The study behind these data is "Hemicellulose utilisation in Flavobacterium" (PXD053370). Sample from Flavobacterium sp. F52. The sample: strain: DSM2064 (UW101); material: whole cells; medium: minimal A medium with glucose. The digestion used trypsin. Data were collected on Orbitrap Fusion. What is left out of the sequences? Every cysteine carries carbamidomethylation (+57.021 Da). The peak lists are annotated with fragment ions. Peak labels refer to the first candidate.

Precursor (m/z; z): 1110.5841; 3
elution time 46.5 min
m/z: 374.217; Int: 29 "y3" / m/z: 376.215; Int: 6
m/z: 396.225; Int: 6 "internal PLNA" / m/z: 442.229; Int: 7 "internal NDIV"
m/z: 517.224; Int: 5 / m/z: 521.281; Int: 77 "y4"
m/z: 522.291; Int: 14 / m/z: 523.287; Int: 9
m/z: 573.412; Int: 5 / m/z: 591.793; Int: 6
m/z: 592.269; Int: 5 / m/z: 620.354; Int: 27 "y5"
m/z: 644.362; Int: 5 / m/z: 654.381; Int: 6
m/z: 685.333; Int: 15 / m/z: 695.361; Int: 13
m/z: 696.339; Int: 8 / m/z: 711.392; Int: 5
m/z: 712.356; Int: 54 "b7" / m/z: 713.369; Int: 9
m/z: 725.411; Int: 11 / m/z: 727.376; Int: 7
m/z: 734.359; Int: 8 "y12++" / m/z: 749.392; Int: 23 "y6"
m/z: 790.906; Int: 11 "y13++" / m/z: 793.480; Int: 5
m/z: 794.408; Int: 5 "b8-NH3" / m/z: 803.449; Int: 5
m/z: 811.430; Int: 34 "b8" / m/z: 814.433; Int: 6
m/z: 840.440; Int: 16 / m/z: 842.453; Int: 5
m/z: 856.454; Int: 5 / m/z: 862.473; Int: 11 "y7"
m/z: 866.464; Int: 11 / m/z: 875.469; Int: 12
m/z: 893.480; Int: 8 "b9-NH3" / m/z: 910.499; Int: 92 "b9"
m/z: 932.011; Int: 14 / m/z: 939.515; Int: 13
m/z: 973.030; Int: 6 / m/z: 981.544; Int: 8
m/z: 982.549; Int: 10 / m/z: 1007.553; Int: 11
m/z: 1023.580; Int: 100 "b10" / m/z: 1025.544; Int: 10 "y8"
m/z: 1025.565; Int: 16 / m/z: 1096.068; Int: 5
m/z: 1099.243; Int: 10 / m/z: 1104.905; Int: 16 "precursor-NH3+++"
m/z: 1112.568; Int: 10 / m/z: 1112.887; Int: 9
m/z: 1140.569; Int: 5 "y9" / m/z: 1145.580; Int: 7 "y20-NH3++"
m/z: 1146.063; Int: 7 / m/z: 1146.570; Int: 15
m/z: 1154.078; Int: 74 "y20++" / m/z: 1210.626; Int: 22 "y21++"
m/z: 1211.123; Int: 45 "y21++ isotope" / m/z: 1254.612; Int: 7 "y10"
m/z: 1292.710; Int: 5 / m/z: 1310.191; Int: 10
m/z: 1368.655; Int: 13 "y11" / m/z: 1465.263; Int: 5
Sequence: GQALNDIVVLPLNATTELVNNDYIEVFAQR
Conf.: firm
Modified residues: none; Elemental formula: C148H237N39O48; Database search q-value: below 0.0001